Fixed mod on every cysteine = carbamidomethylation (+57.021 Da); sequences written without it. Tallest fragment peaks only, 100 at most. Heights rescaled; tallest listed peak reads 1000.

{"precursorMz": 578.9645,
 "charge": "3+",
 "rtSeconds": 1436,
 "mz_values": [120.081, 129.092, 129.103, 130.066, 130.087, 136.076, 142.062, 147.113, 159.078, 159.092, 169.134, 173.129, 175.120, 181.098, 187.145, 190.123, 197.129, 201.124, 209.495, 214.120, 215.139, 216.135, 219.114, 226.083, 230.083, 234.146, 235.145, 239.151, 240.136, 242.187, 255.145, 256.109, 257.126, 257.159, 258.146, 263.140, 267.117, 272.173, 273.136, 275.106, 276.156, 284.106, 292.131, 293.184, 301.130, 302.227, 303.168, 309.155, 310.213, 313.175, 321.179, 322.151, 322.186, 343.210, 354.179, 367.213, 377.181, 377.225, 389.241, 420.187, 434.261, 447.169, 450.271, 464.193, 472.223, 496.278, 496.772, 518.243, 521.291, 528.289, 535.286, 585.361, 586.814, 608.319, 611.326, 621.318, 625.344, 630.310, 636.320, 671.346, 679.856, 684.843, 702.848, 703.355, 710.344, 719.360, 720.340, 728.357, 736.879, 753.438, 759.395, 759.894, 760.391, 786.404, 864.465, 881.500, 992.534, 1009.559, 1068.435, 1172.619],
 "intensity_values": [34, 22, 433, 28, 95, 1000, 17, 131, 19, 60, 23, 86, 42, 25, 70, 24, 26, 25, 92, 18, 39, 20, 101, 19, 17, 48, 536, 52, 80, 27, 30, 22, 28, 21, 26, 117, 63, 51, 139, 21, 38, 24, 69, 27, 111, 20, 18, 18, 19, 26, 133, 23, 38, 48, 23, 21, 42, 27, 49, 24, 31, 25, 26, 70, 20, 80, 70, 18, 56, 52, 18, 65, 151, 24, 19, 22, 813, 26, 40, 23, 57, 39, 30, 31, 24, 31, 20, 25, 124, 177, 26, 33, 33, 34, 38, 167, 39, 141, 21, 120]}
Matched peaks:
  175.12 y1 +R
  272.17 y2 +P
  343.21 y3 +A
  528.29 y5 +GQ
  625.34 y6 +P
  313.18 y6 2+
  753.44 y7 +K
  377.23 y7 2+
  881.50 y8 +Q
  1009.56 y9 +Q
  1172.62 y10 +Y
  586.81 y10 2+
  679.86 y11 2+ +W
  736.88 y12 2+ +N
  786.40 y13 2+ +V
  263.14 b2 +YV
  377.18 b3 +N
  255.15 y2-NH3
  608.32 y6-NH3
  864.47 y8-NH3
  992.53 y9-NH3
  496.77 y9-NH3 2+
  671.35 y11-NH3 2+
  728.36 y12-NH3 2+
  235.15 a2
  214.12 int. VN
  257.13 int. QQ
  257.16 int. QK
  273.14 int. NW-CO
  292.13 int. YQ
  301.13 int. NW
  354.18 int. PGQA
  420.19 int. YQQ
  464.19 int. NWY
  136.08 immonium Y
  159.09 immonium W
Sequences that fit: {"YVNWYQQKPGQAPR": "near certain, 99%"}
Modifications: none
Calculated monoisotopic mass: 1733.8638 Da
Matched intensity: 61%
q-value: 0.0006
Precursor neutral mass: 1733.872 Da

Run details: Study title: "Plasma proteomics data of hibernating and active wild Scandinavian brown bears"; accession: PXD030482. The sample analysed here came from Ursus arctos arctos. Conditions of this sample: material: blood plasma (EDTA); extract: 50K MWCO filter permeate. The proteins underwent trypsin digestion. Fragmentation by HCD; spectra measured on Q Exactive HF.